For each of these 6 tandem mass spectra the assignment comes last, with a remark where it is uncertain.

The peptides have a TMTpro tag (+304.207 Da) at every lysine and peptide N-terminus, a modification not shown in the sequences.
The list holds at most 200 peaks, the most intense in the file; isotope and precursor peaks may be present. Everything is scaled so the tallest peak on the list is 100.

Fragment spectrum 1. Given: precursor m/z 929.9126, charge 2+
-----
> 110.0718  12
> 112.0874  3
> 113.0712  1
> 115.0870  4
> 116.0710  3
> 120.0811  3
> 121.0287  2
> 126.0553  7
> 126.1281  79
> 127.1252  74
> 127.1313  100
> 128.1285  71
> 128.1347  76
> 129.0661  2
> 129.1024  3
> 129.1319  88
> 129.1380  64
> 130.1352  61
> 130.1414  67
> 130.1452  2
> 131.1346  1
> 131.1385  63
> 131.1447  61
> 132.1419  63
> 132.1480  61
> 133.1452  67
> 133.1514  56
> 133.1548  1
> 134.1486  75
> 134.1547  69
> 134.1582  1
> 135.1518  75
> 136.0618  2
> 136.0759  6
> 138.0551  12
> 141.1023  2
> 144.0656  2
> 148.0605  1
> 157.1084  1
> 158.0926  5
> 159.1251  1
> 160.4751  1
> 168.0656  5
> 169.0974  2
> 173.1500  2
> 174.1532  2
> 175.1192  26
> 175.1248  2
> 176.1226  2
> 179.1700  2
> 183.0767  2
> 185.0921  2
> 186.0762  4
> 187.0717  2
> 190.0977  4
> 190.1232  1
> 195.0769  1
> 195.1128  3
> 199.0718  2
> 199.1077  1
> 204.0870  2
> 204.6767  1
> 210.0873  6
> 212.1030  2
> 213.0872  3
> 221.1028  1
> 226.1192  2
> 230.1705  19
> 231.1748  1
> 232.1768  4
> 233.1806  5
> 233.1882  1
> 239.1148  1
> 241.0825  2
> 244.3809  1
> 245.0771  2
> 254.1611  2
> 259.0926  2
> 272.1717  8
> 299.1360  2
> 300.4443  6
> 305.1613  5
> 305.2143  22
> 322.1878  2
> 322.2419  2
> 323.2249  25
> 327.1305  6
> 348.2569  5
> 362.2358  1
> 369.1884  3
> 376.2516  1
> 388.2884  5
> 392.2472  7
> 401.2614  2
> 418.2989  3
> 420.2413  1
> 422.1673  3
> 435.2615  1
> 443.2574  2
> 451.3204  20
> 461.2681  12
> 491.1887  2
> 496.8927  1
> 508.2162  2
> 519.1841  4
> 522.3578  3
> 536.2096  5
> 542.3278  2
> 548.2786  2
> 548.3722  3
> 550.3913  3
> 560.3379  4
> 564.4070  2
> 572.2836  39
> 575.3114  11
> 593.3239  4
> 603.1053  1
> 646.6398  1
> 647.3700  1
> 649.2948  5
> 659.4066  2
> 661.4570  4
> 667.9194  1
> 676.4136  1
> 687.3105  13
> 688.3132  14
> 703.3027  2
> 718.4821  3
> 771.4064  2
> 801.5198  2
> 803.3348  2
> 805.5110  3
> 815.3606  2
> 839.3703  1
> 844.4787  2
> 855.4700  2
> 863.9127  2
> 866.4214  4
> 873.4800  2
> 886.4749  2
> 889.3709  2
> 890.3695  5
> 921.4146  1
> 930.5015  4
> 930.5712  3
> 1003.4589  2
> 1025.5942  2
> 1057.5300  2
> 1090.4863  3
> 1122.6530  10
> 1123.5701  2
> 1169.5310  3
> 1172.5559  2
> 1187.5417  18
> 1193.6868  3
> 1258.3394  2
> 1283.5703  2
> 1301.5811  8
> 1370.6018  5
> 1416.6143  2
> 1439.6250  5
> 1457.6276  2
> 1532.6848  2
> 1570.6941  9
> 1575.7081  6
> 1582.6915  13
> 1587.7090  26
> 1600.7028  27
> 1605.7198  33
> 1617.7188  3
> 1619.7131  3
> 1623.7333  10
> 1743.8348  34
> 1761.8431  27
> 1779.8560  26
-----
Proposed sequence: SS[Phospho]NPSISDDSYFR 0.45; alternatively SSNPS[Phospho]ISDDSYFR 0.35; alternatively SSNPSIS[Phospho]DDSYFR 0.15
Source protein: SURP and G-patch domain-containing protein 2 (SUGP2, Q8IX01) | Neutral mass: 1857.811 Da
Explained peaks for the leading candidate:
- imm(R-NH3), 112.09
- imm(F), 120.08
- reporter, 126.13
- reporter, 127.13
- reporter, 127.13
- reporter, 128.13
- reporter, 128.13
- reporter, 129.13
- reporter, 129.14
- reporter, 130.14
- reporter, 130.14
- reporter, 130.15
- reporter, 131.13
- reporter, 131.14
- reporter, 131.14
- reporter, 132.14
- reporter, 132.15
- reporter, 133.15
- reporter, 133.15
- reporter, 133.15
- reporter, 134.15
- reporter, 134.15
- reporter, 134.16
- reporter, 135.15
- imm(Y), 136.08
- y(1)-H2O, 157.11
- y(1)-NH3, 158.09
- y(1), 175.12
- y(1) M+1, 176.12
- y(2)-NH3, 305.16
- cleaved tag, 305.21
- y(2), 322.19
- b(1), 392.25
- b(2)-H3PO4, 461.27
- y(4), 572.28
- b(3)-H3PO4, 575.31
- y(5), 687.31
- b(5)-H2O, 839.37
- y(7), 889.37
- p-NH3²⁺, 921.41
- y(10)-NH3, 1169.53
- y(11)-NH3, 1283.57

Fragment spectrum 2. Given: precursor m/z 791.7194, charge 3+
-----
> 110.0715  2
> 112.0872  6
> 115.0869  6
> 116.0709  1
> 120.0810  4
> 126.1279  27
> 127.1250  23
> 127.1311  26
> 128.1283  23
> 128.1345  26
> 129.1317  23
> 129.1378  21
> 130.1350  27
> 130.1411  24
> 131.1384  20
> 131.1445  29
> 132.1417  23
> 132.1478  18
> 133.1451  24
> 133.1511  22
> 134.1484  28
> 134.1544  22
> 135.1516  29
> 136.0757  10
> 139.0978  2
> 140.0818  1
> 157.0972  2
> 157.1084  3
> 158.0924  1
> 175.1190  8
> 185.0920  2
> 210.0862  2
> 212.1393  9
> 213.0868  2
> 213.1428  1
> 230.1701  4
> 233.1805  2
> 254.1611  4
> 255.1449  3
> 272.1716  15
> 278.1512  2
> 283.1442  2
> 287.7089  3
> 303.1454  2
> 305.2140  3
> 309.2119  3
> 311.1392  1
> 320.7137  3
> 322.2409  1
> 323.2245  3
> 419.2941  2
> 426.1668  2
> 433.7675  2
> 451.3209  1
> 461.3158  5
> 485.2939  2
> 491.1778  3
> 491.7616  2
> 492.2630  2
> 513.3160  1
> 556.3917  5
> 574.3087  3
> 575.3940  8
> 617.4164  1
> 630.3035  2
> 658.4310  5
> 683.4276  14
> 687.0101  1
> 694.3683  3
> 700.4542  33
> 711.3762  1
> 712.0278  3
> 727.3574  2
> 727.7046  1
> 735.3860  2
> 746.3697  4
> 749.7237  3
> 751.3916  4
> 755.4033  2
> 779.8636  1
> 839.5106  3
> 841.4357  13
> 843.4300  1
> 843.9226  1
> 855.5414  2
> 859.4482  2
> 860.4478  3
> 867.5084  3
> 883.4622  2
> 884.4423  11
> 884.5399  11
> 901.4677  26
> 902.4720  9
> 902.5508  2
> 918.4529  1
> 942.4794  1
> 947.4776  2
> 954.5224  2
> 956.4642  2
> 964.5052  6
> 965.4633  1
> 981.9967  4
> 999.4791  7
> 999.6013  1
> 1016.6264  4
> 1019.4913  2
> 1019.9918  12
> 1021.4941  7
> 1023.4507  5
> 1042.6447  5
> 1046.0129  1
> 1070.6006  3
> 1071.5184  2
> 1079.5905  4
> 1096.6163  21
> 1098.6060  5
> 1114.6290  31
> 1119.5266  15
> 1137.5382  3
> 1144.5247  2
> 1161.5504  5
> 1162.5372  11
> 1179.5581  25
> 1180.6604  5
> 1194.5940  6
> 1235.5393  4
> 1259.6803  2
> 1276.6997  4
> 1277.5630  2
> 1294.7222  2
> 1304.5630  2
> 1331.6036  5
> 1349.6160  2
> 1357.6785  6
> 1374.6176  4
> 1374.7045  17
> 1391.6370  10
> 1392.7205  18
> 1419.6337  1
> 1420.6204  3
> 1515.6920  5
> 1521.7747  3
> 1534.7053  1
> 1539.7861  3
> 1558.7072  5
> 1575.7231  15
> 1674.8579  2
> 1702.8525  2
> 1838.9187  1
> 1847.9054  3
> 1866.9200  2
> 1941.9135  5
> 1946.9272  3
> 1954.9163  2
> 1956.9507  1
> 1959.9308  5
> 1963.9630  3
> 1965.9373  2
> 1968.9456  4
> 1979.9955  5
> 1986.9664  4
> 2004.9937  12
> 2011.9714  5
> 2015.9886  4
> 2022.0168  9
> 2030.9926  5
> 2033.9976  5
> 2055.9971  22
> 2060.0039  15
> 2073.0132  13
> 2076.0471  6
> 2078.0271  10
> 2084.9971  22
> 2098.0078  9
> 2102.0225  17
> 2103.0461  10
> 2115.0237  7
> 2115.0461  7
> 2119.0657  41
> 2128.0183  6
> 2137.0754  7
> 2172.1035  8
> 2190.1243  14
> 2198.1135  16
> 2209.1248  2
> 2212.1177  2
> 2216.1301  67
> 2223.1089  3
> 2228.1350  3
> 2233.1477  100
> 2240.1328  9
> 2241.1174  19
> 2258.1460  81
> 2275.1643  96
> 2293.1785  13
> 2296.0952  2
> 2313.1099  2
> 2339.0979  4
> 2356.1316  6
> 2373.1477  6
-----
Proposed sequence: RRT[Phospho]PSPDYDFYYRPR 0.98
Modified residues: phosphorylation on T3 | Elemental formula: C98[13C]7H155N28[15N]2O31P | Explained intensity: 41% | Bonds covered: 8 of 14 | Source protein: Titin (TTN, Q8WZ42) | Neutral mass: 2372.136 Da
Explained peaks:
- imm(R-NH3), 112.09
- imm(F), 120.08
- reporter, 126.13
- reporter, 127.13
- reporter, 127.13
- reporter, 128.13
- reporter, 128.13
- reporter, 129.13
- reporter, 129.14
- reporter, 130.14
- reporter, 130.14
- reporter, 131.14
- reporter, 131.14
- reporter, 132.14
- reporter, 132.15
- reporter, 133.15
- reporter, 133.15
- reporter, 134.15
- reporter, 134.15
- reporter, 135.15
- imm(Y), 136.08
- y(1)-H2O, 157.11
- y(1)-NH3, 158.09
- y(1), 175.12
- y(2)-H2O, 254.16
- y(2)-NH3, 255.14
- y(2), 272.17
- cleaved tag, 305.21
- b(2)²⁺, 309.21
- internal YDF, 426.17
- b(1), 461.32
- internal PDYD, 491.18
- b(5)²⁺, 491.76
- b(5)²⁺ M+1, 492.26
- y(4)-NH3, 574.31
- b(2), 617.42
- internal FYYR, 630.30
- b(3)-H3PO4, 700.45
- y(6)-NH3, 884.44
- b(5)-H3PO4, 884.54
- y(6), 901.47
- y(6) M+1, 902.47
- b(5)-H2O, 964.51
- b(7)-H3PO4, 1096.62
- y(8)-H2O, 1161.55
- y(8)-NH3, 1162.54
- y(8), 1179.56
- b(7), 1194.59
- b(8)-H3PO4, 1259.68
- y(9)-NH3, 1277.56
- y(10)-NH3, 1374.62
- b(9)-H3PO4, 1374.70
- y(10), 1391.64
- b(10)-H3PO4, 1521.77
- y(12)-NH3, 1558.71
- y(12), 1575.72
- b(12)-H3PO4, 1847.91
- p, 2373.15

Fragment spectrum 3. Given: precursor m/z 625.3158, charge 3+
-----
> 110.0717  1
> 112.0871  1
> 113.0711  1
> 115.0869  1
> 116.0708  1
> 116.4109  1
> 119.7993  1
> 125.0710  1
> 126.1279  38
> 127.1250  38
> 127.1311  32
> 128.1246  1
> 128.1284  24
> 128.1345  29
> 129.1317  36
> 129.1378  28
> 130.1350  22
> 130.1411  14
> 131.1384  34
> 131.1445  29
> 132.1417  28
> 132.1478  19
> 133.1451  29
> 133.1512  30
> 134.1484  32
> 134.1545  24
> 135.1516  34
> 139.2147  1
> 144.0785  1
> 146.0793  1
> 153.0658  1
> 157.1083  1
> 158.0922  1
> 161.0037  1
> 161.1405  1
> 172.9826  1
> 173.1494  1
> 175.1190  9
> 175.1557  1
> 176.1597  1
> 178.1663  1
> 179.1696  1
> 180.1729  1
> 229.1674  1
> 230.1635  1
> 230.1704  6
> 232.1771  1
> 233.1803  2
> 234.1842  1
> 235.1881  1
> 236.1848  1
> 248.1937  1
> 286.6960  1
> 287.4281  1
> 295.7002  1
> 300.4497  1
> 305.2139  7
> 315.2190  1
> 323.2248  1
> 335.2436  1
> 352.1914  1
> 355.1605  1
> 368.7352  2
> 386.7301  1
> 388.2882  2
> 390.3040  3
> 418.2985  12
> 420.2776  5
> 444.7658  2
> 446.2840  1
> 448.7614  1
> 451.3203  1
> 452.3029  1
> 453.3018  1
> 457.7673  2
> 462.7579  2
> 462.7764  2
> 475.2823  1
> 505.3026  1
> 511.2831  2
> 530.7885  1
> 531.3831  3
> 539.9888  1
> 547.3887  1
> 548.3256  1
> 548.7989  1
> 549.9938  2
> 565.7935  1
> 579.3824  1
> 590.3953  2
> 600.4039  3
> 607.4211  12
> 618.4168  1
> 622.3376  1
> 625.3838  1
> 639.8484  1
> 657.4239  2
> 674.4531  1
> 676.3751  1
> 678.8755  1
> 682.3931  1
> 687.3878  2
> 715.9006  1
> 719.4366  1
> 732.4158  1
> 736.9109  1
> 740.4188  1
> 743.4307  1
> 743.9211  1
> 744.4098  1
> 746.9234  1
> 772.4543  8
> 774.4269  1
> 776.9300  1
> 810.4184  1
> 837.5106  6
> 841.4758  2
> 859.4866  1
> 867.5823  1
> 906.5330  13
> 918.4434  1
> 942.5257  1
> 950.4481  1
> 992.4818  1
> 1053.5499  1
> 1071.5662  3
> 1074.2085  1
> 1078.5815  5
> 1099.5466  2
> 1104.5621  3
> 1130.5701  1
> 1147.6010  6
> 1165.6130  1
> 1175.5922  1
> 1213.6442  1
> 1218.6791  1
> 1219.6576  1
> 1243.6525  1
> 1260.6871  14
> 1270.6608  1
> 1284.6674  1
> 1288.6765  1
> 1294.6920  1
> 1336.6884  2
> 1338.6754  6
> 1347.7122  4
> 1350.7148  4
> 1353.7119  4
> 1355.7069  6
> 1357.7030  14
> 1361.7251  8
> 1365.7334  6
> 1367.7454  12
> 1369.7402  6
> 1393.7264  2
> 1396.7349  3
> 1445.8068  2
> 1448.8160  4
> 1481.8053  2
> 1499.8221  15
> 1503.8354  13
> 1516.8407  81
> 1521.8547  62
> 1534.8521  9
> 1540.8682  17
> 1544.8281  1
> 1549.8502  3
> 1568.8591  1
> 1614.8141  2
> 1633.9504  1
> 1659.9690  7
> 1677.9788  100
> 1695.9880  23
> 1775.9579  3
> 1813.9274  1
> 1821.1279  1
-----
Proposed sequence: LLS[Phospho]GDS[Phospho]TEKR 0.90
Modified residues: phosphorylation on S3 and phosphorylation on S6 | Elemental formula: C61[13C]14H132N16[15N]4O30P2 | Explained intensity: 53% | Bonds covered: 6 of 9 | Source protein: Microtubule-associated serine/threonine-protein kinase 2 (MAST2, Q6P0Q8) | Neutral mass: 1872.926 Da
Explained peaks:
- imm(R-NH3), 112.09
- reporter, 126.13
- reporter, 127.13
- reporter, 127.13
- reporter, 128.12
- reporter, 128.13
- reporter, 128.13
- reporter, 129.13
- reporter, 129.14
- reporter, 130.14
- reporter, 130.14
- reporter, 131.14
- reporter, 131.14
- reporter, 132.14
- reporter, 132.15
- reporter, 133.15
- reporter, 133.15
- reporter, 134.15
- reporter, 134.15
- reporter, 135.15
- y(1)-H2O, 157.11
- y(1)-NH3, 158.09
- y(1), 175.12
- y(2)-NH3²⁺, 295.70
- cleaved tag, 305.21
- y(3)²⁺, 368.74
- a(1), 390.30
- b(1), 418.30
- y(6)-H3PO4²⁺, 511.28
- b(2), 531.38
- y(2)-NH3, 590.40
- b(3)-H3PO4, 600.40
- y(2), 607.42
- b(4)-H3PO4, 657.42
- y(3)-NH3, 719.44
- b(5)-H3PO4, 772.45
- y(4), 837.51
- y(5)-H3PO4, 906.53
- y(7)-H3PO4, 1078.58

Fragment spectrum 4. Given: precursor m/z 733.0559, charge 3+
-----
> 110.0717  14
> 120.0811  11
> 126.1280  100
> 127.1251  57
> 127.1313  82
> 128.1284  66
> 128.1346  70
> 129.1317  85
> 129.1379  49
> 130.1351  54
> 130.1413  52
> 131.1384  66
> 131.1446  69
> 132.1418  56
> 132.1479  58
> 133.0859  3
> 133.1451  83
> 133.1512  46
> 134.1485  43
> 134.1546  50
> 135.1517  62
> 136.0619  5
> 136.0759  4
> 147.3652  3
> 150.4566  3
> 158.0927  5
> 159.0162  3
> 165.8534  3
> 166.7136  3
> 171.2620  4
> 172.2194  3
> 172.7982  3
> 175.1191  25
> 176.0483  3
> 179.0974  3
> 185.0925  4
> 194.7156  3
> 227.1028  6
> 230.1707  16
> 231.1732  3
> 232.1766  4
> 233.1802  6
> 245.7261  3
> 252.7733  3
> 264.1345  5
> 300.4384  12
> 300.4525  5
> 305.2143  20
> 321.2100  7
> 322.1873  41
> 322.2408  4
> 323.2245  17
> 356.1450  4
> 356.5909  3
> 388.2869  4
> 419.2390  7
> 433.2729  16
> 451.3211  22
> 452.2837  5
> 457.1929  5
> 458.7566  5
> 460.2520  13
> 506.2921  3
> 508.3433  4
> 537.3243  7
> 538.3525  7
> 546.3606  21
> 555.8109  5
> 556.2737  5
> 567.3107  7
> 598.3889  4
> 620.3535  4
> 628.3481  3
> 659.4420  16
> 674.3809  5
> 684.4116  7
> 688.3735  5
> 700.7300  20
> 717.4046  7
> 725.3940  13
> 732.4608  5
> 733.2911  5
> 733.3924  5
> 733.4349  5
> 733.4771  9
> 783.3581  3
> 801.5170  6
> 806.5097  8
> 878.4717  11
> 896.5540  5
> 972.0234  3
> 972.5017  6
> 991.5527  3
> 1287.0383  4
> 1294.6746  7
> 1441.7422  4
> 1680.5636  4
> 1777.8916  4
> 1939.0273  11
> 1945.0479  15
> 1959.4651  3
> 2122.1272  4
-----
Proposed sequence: QILFPEKS[Phospho]EDFR 0.99
Modified residues: phosphorylation on S8 | Elemental formula: C85[13C]14H156N19[15N]4O30P | Explained intensity: 74% | Bonds covered: 6 of 11 | Source protein: Cadherin-19 (CDH19, Q9H159) | Neutral mass: 2196.146 Da
Explained peaks:
- imm(F), 120.08
- reporter, 126.13
- reporter, 127.13
- reporter, 127.13
- reporter, 128.13
- reporter, 128.13
- reporter, 129.13
- reporter, 129.14
- reporter, 130.14
- reporter, 130.14
- reporter, 131.14
- reporter, 131.14
- reporter, 132.14
- reporter, 132.15
- reporter, 133.15
- reporter, 133.15
- reporter, 134.15
- reporter, 134.15
- reporter, 135.15
- y(1)-NH3, 158.09
- y(1), 175.12
- cleaved tag, 305.21
- y(2), 322.19
- b(1), 433.27
- b(2), 546.36
- b(3), 659.44
- b(4), 806.51

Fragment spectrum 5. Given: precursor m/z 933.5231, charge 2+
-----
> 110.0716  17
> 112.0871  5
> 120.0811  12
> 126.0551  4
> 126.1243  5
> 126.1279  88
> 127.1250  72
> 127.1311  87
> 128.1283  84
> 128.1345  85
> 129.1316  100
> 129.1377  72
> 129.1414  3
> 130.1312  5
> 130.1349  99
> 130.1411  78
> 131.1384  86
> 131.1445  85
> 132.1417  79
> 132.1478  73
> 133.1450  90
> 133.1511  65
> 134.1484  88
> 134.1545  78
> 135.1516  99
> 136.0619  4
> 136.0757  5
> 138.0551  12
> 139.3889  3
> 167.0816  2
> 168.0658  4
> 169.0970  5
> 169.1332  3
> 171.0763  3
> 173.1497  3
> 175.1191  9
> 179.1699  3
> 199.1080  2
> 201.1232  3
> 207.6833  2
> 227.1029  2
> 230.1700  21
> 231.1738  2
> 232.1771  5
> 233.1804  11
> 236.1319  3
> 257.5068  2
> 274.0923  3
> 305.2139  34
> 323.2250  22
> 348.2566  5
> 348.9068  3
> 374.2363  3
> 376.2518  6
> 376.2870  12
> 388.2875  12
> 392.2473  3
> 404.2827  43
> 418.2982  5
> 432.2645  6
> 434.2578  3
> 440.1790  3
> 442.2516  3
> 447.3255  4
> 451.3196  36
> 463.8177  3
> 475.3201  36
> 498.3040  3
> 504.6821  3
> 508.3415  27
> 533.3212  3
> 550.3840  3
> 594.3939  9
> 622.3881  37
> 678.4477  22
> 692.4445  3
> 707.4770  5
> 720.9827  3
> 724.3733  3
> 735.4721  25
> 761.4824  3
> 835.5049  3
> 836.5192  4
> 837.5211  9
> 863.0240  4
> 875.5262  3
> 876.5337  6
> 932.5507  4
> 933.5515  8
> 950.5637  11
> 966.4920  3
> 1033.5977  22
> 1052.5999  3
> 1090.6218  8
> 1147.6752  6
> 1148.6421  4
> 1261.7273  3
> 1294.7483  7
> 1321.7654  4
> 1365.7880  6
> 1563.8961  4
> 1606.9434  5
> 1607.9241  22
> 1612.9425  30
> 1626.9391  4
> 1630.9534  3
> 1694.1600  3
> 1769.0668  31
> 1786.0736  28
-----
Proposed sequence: VAFITGGGT[Phospho]GLGK 0.85; alternatively VAFIT[Phospho]GGGTGLGK 0.15
Modified residues: phosphorylation on T9 | Elemental formula: C69[13C]14H139N16[15N]4O25P | Explained intensity: 81% | Bonds covered: 9 of 12 | Source protein: 2,4-dienoyl-CoA reductase [(3E)-enoyl-CoA-producing], mitochondrial (DECR1, Q16698) | Neutral mass: 1865.032 Da
Explained peaks for the leading candidate:
- imm(F), 120.08
- reporter, 126.12
- reporter, 126.13
- reporter, 127.13
- reporter, 127.13
- reporter, 128.13
- reporter, 128.13
- reporter, 129.13
- reporter, 129.14
- reporter, 129.14
- reporter, 130.13
- reporter, 130.13
- reporter, 130.14
- reporter, 131.14
- reporter, 131.14
- reporter, 132.14
- reporter, 132.15
- reporter, 133.15
- reporter, 133.15
- reporter, 134.15
- reporter, 134.15
- reporter, 135.15
- cleaved tag, 305.21
- a(1), 376.29
- b(1), 404.28
- a(2), 447.33
- y(1), 451.32
- b(2), 475.32
- y(2), 508.34
- a(3), 594.39
- b(3), 622.39
- y(4), 678.45
- a(4), 707.48
- b(4), 735.47
- y(5)-H3PO4, 761.48
- b(5), 836.52
- b(6)-H2O, 875.53
- b(7), 950.56
- y(9)-H3PO4, 1033.60
- b(9)-H3PO4, 1090.62

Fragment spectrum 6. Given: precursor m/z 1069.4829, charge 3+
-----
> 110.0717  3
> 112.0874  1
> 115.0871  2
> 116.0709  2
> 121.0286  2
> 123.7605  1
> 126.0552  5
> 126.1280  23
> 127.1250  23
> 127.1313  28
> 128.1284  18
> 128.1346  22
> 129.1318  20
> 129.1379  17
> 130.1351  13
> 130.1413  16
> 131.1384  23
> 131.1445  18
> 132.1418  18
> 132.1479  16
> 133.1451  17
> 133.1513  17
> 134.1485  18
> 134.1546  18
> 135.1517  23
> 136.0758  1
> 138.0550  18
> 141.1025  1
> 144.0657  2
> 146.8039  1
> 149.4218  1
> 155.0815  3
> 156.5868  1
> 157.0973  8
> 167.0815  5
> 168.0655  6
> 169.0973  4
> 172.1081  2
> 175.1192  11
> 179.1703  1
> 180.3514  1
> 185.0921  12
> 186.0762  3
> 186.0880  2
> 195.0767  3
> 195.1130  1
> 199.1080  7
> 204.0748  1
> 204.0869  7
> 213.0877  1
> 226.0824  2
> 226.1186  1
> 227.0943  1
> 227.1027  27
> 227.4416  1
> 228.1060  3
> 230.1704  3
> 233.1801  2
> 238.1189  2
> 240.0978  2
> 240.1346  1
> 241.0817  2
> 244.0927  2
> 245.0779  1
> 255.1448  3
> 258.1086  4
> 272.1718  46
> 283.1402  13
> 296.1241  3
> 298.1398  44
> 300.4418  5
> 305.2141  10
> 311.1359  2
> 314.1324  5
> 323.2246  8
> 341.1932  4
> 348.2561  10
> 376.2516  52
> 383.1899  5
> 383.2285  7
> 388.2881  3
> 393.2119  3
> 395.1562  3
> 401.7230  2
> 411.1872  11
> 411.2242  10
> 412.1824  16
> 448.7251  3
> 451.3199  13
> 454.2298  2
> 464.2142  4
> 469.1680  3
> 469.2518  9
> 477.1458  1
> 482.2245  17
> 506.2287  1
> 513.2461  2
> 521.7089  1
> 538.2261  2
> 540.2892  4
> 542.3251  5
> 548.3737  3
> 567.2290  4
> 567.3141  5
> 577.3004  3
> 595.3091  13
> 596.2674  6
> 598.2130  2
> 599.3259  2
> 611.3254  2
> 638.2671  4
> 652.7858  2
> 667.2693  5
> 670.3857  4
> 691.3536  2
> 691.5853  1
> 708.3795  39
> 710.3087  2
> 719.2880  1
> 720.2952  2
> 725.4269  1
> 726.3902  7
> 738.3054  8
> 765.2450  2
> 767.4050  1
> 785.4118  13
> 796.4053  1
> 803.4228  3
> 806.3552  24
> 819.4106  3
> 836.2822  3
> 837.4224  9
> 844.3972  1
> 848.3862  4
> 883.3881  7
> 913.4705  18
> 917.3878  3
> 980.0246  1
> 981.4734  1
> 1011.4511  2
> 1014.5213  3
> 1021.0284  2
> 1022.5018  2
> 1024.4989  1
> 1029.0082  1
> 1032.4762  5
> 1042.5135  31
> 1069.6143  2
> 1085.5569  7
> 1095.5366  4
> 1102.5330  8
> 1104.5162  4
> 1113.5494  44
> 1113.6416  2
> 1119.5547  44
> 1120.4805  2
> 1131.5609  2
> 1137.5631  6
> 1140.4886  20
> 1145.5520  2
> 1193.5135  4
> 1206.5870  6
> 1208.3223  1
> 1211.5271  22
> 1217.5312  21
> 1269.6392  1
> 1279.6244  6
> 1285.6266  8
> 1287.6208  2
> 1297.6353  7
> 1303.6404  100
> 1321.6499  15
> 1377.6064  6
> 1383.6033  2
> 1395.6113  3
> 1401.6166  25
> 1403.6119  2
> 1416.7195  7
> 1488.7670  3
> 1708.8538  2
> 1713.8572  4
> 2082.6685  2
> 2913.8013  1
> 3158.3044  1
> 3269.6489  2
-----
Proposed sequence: APS[Phospho]QDQEAPSPEALPSPGQEPAAGAS[Phospho]PR 0.99
Modified residues: phosphorylation on S3 and phosphorylation on S26 | Elemental formula: C123[13C]7H207N35[15N]2O53P2 | Explained intensity: 79% | Bonds covered: 15 of 27 | Source protein: Striated muscle preferentially expressed protein kinase (SPEG, Q15772) | Neutral mass: 3205.427 Da
Explained peaks:
- imm(R-NH3), 112.09
- reporter, 126.13
- reporter, 127.13
- reporter, 127.13
- reporter, 128.13
- reporter, 128.13
- reporter, 129.13
- reporter, 129.14
- reporter, 130.14
- reporter, 130.14
- reporter, 131.14
- reporter, 131.14
- reporter, 132.14
- reporter, 132.15
- reporter, 133.15
- reporter, 133.15
- reporter, 134.15
- reporter, 134.15
- reporter, 135.15
- internal AP-CO, 141.10
- internal PG, 155.08
- internal PS-CO, 157.10
- internal PS-H2O, 167.08
- internal AP, 169.10
- y(1), 175.12
- internal PS, 185.09
- internal GQ, 186.09
- internal PE-CO, 199.11
- internal PE, 227.10
- internal PE M+1, 228.11
- internal QE-H2O, 240.10
- internal PAA, 240.13
- internal QD, 244.09
- y(2)-NH3, 255.14
- internal QE, 258.11
- y(2), 272.17
- internal PGQ, 283.14
- internal SPE-H2O, 296.12
- internal EAP, 298.14
- cleaved tag, 305.21
- internal SPE, 314.13
- y(3)-H3PO4, 341.19
- a(1), 348.26
- b(1), 376.25
- internal PSPE, 411.19
- internal PEAL, 411.22
- internal PGQE, 412.18
- y(5)-H3PO4, 469.25
- internal PSPEA, 482.22
- y(6)-H3PO4, 540.29
- b(3)-H3PO4, 542.33
- y(5), 567.23
- internal PSPEAL, 595.31
- internal PSPGQE, 596.27
- y(7)-H3PO4, 611.33
- y(6), 638.27
- y(13)²⁺, 652.79
- b(4)-H3PO4, 670.39
- y(8)-H3PO4, 708.38
- internal PS[Phospho]QDQE, 765.25
- b(5)-H3PO4, 785.41
- y(8), 806.36
- y(9)-H3PO4, 837.42
- b(5), 883.39
- b(6)-H3PO4, 913.47
- y(9)-H2O, 917.39
- b(6), 1011.45
- y(11)-H3PO4, 1022.50
- b(7)-H3PO4, 1042.51
- b(8)-H3PO4, 1113.55
- y(12)-H3PO4, 1119.55
- y(11), 1120.48
- b(7), 1140.49
- b(8)-H2O, 1193.51
- y(13)-H3PO4, 1206.59
- b(8), 1211.53
- y(12), 1217.53
- b(10)-H3PO4, 1297.64
- y(14)-H3PO4, 1303.64
- b(10)-H2O, 1377.61
- y(14)-H2O, 1383.60
- b(10), 1395.61
- y(14), 1401.62
- y(15)-H3PO4, 1416.72
- y(18)-H3PO4, 1713.86

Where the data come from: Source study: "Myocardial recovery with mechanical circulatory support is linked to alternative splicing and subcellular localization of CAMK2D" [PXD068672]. The specimen is from Homo sapiens. The digestion used trypsin. The data come from Q Exactive HF-X. Note that fragments of known charge are reported as if singly charged.